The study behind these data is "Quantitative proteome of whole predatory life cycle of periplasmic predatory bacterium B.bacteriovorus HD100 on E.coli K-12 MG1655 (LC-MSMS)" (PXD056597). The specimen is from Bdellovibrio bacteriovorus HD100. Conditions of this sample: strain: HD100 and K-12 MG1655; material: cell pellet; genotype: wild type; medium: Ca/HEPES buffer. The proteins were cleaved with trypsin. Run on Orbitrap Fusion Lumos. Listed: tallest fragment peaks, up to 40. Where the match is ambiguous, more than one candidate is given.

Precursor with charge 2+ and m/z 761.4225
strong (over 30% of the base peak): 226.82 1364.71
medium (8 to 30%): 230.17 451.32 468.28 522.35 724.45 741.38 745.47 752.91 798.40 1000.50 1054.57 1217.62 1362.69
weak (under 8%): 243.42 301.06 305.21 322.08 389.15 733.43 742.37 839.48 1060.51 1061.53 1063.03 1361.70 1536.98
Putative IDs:
#1 (tmtpro)-YNTDTTAK(tmtpro)	very high
Calculated monoisotopic mass: 1520.8332 Da | Error: -1.8 ppm | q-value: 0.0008 | Protein: Putative regulator for granula-associated protein (Bd0223, Q6MR75) | Protein positions: 145-152 | Species: Bdellovibrio bacteriovorus | Precursor neutral mass: 1520.830 Da | Order not fixed by the main ion series: N2-T3
Interpreted peaks: 724.45 -> y4, 798.40 -> b4, 522.35 -> y2, 1054.57 -> y7, 468.28 -> b1, 1000.50 -> b6, 752.91 -> precursor-NH3^2+, 451.32 -> y1, 305.21 -> intact tag, 839.48 -> y5